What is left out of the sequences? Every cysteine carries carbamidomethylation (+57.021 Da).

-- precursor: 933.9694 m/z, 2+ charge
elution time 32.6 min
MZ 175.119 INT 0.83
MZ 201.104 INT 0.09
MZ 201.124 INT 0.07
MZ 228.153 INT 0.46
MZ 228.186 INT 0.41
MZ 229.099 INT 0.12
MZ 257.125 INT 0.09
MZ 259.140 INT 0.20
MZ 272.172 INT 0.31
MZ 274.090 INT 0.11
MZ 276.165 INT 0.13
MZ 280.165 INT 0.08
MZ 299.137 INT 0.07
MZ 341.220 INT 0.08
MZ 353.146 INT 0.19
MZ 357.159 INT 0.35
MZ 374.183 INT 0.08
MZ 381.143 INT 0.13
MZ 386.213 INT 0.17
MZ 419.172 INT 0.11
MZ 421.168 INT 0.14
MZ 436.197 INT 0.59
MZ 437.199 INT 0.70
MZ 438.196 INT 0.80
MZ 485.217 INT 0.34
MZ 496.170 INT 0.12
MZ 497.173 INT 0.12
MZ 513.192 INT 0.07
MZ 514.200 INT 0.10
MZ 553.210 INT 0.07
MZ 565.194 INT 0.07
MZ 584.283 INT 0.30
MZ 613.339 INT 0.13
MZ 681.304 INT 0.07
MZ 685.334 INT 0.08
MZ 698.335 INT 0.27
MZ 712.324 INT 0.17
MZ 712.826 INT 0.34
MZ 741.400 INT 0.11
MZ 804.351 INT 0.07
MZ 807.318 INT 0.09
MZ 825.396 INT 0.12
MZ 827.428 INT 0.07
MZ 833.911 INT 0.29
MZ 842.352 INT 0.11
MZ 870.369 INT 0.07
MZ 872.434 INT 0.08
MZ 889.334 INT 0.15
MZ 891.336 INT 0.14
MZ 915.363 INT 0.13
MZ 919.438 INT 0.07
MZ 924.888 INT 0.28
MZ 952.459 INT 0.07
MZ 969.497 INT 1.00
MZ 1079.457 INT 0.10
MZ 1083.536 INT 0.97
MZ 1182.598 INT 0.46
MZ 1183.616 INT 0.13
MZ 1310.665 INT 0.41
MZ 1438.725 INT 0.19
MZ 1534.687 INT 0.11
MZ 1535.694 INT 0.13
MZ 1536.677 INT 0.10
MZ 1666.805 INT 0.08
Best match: VTPMQQVNPRQQVNPM
How sure: 0.90
Mods: none
Molecular formula: C78H131N25O24S2
Matched intensity: 36%
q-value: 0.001
Marked peaks: 201.124 (b2); 229.099 (y2-18); 280.165 (b3-18); 357.159 (internal PMQ); 485.217 (internal PMQQ); 584.283 (internal PMQQV); 685.334 (b6); 825.396 (y14-17^2); 833.911 (y14^2); 872.434 (y7); 952.459 (y8-17); 969.497 (y8); 1083.536 (y9); 1182.598 (y10); 1310.665 (y11); 1438.725 (y12); 1666.805 (y14)

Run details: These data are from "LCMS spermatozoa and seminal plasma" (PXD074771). Source species: Equus caballus. Sample conditions: material: spermatozoa (semen pellet). Digestion protease: trypsin. Instrument and fragmentation method: Q Exactive HF, HCD.